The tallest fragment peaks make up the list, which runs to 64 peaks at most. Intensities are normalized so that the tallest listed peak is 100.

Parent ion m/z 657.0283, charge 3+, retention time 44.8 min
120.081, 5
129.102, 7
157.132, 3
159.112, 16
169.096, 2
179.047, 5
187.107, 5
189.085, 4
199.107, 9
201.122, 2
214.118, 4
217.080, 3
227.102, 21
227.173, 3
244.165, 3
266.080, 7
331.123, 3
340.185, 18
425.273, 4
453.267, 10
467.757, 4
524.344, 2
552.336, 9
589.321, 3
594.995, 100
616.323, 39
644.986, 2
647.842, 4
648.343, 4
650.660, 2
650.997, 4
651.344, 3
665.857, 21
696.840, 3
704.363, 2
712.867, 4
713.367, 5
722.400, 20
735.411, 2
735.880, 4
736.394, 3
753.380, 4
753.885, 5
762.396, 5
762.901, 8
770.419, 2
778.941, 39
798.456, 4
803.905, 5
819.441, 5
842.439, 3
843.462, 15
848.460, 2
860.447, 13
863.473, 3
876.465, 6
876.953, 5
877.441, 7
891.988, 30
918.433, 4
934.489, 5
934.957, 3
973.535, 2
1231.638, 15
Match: SVPELLVPAEAQSFRTPK 0.99
Monoisotopic mass: 1968.0680 Da
Matched intensity: 64%
Precursor neutral mass: 1968.063 Da
Residues the ladder does not order: S1-V2, P8-E10, S13-T16, P17-K18
Peak identities: 120.081: imm(F); 129.102: y1-H2O+; 159.112: a2+; 169.096: b2-H2O+; 187.107: b2+; 244.165: y2+; 340.185: internal PEL; 453.267: internal PELL; 467.757: y8++; 552.336: internal PELLV; 594.995: y16+++; 616.323: y11++; 665.857: y12++; 722.400: y13++; 735.411: y6+; 778.941: y14++; 843.462: y15++; 863.473: y7+; 891.988: y16++; 1231.638: y11+

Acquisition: Ions fragmented via HCD. These are synthetic peptides, not a digest.